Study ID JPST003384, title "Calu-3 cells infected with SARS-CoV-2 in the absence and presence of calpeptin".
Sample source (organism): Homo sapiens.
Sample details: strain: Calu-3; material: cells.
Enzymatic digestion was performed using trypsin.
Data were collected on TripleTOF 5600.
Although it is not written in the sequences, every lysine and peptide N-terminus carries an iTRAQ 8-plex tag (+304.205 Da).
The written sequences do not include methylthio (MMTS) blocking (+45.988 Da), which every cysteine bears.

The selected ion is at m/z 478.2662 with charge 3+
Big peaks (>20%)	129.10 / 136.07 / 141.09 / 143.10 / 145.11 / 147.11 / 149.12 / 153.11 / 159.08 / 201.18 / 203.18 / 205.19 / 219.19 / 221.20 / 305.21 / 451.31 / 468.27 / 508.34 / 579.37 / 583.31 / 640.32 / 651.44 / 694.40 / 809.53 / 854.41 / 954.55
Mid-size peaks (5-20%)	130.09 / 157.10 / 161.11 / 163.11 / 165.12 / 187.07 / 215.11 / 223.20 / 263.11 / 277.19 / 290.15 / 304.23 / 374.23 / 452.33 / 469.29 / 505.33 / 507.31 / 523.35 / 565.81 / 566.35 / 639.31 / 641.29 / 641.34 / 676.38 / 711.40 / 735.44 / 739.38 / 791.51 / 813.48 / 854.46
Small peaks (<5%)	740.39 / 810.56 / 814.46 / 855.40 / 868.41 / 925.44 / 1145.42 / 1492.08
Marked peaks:
451.31,y1 +K
508.34,y2 +G
579.37,y3 +A
694.40,y4 +D
468.27,b1 +Y
583.31,b2 +D
640.32,b3 +G
739.38,b4 +V
854.41,b5 +D
925.44,b6 +A
676.38,y4-18
136.07,imm(Y)
Proposed peptides:
1) YDGVDAGK: 99%
Mods: only the fixed ones
Precursor error: -3.6 ppm
Share of listed intensity explained: 34%
Cleavages seen: 7 of 7
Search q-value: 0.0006
From protein: Hydroxymethylglutaryl-CoA synthase, cytoplasmic (HMGCS1, Q01581)
Taxon: Homo sapiens
Precursor neutral mass: 1431.777 Da
Residues whose order the peaks leave open: none